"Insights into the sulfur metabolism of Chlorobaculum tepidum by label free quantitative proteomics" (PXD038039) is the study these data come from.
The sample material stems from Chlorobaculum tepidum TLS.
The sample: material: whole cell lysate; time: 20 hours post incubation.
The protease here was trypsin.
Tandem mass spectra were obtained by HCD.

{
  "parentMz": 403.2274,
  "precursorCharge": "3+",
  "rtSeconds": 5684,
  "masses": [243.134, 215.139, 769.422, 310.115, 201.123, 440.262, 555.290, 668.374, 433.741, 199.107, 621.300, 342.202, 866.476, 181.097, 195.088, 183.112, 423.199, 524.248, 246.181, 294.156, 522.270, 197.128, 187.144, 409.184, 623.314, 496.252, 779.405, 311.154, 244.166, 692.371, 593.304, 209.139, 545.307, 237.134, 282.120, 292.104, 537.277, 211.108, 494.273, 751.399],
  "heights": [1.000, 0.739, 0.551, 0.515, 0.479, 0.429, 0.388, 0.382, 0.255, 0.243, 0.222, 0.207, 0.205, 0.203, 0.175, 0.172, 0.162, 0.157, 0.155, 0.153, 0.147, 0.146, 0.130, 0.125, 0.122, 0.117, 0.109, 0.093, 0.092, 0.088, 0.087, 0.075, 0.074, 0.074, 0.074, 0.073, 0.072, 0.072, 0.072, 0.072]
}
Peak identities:
246.181 y_2 +VK
440.262 y_4 +GH
555.290 y_5 +D
668.374 y_6 +L
769.422 y_7 +T
866.476 y_8 +P
433.741 y_8^2+
243.134 b_2 +IE
342.202 b_3 +V
537.277 y_5-H2O
215.139 a_2
181.097 int PT-H2O
195.088 int GH
197.128 int VP
199.107 int PT
209.139 int HV-CO
237.134 int HV
294.156 int GHV
310.115 int DGH
409.184 int DGHV
423.199 int LDGH
621.300 int PTLDGH
Shortlist:
1) IEVPTLDGHVK | 0.99
Monoisotopic mass: 1206.6608 Da
Error: -0.4 ppm
Matched intensity: 74%
Bond coverage: 7 of 10
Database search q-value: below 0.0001
Measured neutral mass: 1206.660 Da
Residues the ladder does not order: I1-E2, G8-H9, V10-K11